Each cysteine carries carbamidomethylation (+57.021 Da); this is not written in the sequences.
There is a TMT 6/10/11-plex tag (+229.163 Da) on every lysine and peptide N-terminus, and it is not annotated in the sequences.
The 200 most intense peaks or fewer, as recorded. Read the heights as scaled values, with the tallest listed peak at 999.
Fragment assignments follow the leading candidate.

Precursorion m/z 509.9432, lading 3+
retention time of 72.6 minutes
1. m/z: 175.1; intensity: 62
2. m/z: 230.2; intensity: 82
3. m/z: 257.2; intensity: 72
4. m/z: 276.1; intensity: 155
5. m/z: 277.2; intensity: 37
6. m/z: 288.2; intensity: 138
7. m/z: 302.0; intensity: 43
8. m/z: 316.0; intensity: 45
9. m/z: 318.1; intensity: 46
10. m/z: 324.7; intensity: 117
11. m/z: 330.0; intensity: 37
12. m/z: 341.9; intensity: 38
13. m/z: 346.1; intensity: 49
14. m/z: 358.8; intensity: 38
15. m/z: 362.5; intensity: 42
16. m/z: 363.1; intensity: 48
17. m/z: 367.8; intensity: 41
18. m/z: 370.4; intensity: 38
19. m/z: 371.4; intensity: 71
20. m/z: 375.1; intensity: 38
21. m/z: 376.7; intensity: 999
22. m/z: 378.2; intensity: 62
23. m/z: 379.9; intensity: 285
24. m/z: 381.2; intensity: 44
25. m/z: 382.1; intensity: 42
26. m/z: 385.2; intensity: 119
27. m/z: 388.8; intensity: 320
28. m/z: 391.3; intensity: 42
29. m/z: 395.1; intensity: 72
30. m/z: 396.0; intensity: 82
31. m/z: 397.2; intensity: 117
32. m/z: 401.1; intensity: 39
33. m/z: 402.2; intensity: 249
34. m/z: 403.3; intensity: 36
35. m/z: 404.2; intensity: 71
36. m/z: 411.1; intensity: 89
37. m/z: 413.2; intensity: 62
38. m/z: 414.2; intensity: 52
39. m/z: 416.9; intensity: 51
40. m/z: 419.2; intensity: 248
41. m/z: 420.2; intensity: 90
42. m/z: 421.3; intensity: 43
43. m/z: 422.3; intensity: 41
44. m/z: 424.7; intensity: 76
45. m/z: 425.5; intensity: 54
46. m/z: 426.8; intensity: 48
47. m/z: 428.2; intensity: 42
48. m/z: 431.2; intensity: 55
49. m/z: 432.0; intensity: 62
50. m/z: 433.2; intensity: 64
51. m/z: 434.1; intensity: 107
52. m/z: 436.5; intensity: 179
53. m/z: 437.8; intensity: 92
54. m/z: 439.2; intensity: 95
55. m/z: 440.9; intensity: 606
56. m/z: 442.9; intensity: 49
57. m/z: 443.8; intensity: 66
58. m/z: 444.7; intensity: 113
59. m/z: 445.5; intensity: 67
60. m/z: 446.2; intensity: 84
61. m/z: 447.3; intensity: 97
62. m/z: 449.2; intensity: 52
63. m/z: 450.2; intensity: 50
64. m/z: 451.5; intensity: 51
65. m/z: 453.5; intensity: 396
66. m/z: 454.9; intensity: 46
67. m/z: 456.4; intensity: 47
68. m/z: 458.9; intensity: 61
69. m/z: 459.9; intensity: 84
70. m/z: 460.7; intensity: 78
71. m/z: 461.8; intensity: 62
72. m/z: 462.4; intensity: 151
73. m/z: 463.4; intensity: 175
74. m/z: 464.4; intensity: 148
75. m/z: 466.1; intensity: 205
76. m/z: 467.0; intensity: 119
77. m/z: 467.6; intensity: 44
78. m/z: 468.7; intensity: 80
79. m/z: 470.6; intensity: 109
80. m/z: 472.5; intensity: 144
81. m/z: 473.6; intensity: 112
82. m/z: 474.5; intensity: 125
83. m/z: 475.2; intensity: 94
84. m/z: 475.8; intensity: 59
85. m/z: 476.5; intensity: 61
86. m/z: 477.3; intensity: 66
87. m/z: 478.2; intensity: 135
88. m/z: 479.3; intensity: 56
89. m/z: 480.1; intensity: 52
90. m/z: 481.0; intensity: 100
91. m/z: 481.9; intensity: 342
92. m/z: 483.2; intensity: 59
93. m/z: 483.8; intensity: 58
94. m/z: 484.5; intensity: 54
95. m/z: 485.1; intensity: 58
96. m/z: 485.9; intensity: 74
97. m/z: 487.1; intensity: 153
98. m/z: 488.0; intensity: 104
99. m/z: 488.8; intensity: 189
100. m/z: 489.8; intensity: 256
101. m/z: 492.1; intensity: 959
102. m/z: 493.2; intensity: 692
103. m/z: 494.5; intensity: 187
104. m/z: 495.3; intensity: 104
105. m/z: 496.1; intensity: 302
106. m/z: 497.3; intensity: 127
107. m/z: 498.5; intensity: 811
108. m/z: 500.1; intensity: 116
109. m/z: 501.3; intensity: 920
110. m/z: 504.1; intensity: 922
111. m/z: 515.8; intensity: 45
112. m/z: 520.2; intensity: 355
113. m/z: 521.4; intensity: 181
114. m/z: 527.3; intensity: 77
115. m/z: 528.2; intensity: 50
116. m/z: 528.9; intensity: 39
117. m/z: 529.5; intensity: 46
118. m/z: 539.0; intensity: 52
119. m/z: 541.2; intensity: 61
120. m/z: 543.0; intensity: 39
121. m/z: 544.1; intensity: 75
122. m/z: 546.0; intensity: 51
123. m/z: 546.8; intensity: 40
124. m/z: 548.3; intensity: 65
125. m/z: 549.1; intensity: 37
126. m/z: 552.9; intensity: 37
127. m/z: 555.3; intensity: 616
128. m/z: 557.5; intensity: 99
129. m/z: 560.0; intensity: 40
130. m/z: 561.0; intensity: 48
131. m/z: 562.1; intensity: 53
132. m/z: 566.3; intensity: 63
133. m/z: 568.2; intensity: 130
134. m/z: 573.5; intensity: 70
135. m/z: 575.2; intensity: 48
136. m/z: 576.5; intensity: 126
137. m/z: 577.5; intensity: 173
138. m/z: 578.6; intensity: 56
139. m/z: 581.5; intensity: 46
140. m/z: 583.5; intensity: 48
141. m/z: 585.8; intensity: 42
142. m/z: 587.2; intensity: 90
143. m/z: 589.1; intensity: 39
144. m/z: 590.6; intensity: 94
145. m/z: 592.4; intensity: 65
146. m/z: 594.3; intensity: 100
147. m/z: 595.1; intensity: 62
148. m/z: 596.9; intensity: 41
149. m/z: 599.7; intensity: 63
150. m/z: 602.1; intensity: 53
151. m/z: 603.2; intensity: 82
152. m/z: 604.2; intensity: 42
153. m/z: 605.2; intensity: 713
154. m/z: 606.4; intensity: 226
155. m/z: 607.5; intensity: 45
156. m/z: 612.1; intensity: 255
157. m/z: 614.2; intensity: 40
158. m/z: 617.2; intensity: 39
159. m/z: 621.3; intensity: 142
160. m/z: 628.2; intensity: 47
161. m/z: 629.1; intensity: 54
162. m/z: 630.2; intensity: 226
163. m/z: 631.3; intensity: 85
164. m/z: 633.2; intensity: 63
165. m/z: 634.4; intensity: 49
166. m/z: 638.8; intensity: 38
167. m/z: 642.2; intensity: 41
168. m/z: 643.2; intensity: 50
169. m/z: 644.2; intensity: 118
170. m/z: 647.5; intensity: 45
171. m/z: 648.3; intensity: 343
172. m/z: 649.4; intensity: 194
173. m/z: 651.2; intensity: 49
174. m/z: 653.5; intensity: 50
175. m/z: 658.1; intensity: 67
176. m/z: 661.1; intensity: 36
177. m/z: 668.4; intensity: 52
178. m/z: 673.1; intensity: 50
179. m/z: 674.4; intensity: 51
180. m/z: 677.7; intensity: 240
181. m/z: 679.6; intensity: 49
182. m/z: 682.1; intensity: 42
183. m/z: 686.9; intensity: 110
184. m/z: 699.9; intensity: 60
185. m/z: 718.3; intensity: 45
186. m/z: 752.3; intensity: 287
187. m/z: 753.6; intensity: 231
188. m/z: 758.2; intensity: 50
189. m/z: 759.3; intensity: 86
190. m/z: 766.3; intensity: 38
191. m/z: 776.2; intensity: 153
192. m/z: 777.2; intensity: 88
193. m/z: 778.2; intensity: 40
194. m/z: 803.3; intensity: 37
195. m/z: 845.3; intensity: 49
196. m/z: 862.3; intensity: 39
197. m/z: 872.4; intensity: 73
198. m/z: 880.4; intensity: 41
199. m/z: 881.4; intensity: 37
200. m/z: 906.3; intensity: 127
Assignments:
288.2 y2
419.2 y3
520.2 y4
648.3 y5
324.7 y5^2
776.2 y6
388.8 y6^2
462.4 y7^2
492.1 b2
605.2 b3
752.3 b4
880.4 b5
440.9 b5^2
555.3 b7^2
504.1 prec-H2O^3
420.2 y3+i
606.4 b3+i
777.2 y6+i
Call: DFLFQQTMLR 99%
PTMs: only the fixed ones
Elemental formula: C67[13C]4H111N16[15N]O18S
Cleavages seen: 7 of 9
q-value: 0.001
Source protein: Lactoylglutathione lyase (GLO1, A0A0B8RTN5)
Location: 29-38
Organism: Sus scrofa

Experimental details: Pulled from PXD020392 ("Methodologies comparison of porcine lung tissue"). Sample organism: Sus scrofa domesticus. Conditions of this sample: material: lung tissue; tmt mix: control and hydrogen sulfide inhalation lung samples; fraction: fraction 4. The digestion used trypsin. MS/MS on Orbitrap Fusion Lumos, fragmentation by CID. Fragment m/z values are accurate only to about 0.5.